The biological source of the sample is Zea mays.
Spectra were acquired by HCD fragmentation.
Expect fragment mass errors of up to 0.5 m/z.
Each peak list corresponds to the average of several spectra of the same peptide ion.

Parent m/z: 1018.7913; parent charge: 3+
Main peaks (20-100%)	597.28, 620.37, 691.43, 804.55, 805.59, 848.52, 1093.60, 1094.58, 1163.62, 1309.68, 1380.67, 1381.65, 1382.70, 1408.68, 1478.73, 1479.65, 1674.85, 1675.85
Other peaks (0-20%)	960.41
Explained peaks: 620.37 y5 or b6, 691.43 b7, 804.55 b8, 805.59 b8 iso1, 848.52 y7, 960.41 y8-NH3, 1093.60 b10, 1094.58 b10 iso1, 1163.62 y10, 1309.68 b12, 1380.67 b13, 1381.65 b13 iso1, 1478.73 y13, 1479.65 y13 iso1, 1674.85 y15, 1675.85 y15 iso1
Putative peptide: HLPSNAALC(+57.02)ESEAPVADEDAELDETQSR
Confidence: strong, 90%
Molecular formula: C124H196N36O52S; Residues whose order the peaks leave open: H1-A7, C9-E10, S11-E12, P14-V15, A16-E18, D19-E21, L22-R28